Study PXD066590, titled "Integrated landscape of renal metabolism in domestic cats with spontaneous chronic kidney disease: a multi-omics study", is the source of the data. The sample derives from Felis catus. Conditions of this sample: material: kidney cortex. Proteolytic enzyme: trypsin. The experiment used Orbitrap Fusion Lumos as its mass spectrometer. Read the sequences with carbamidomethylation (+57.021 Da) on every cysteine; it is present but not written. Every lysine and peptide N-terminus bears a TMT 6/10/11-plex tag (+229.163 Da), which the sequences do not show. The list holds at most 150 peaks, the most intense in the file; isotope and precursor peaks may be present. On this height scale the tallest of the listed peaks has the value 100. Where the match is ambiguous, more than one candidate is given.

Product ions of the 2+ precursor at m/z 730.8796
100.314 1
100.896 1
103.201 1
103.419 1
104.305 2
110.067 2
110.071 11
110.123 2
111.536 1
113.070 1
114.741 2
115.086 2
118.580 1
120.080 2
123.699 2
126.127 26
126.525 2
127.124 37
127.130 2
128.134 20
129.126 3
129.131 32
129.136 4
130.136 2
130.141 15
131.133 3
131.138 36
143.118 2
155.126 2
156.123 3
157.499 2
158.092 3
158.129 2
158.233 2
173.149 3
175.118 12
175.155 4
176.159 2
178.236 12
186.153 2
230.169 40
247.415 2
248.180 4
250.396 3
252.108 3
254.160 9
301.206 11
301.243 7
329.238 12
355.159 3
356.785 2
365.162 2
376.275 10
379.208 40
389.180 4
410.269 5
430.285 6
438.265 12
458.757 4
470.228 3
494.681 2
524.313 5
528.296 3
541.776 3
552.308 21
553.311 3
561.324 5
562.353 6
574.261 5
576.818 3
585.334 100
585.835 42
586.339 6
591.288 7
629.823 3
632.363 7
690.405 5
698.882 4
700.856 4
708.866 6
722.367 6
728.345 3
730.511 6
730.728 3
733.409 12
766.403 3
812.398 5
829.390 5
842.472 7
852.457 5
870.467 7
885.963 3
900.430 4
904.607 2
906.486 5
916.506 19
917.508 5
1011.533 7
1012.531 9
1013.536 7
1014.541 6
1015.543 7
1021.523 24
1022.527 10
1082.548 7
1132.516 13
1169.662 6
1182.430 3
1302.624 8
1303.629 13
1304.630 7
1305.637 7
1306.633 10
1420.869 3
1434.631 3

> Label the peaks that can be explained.
y1 +R = 175.118 | y3 +GF = 379.208 | y5 +PD = 591.288 | y6 +H = 728.345 | y7 +T = 829.390 | y8 +A = 900.430 | y10 +TM = 1132.516 | b1 +V = 329.238 | b2 +T = 430.285 | b3 +M = 561.324 | b4 +A = 632.363 | b5 +T = 733.409 | b6 +H = 870.467 | b8 +PD = 1082.548 | b8^2 = 541.776 | y1-NH3 = 158.092 | y5-NH3 = 574.261 | b6-H2O = 852.457 | a1 = 301.243 | a6 = 842.472 | p-NH3^2 = 722.367 | H immonium = 110.071 | F immonium = 120.080 | intact tag = 230.169 | reporter ion = 126.127 | reporter ion = 127.124 | reporter ion = 127.130 | reporter ion = 128.134 | reporter ion = 129.126 | reporter ion = 129.131 | reporter ion = 129.136 | reporter ion = 130.136 | reporter ion = 130.141 | reporter ion = 131.133 | reporter ion = 131.138

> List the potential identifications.
VTMATHPDGFR
Confidence: confident

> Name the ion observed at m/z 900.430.
The annotation at m/z 900.430 is y8, which stands for the last 8 residues (ATHPDGFR), charge 1+.